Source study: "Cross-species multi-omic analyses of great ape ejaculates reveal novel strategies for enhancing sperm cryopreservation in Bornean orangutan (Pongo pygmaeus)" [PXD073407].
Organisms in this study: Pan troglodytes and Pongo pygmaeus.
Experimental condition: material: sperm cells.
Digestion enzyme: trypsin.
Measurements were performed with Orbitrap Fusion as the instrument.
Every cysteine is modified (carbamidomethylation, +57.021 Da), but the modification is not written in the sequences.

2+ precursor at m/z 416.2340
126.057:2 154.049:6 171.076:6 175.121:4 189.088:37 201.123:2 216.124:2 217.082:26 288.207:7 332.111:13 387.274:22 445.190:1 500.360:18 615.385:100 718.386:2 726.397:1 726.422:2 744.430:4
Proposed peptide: TDLDVIR
Match probability: 80%
Not ruled out: TDDLVIR, 15%
Precursor neutral mass: 830.453 Da
Ion assignments (top candidate):
ion	m/z
y5	615.39
a2	189.09
b2	217.08
y3	387.27
y2	288.21
y1	175.12
b4	445.19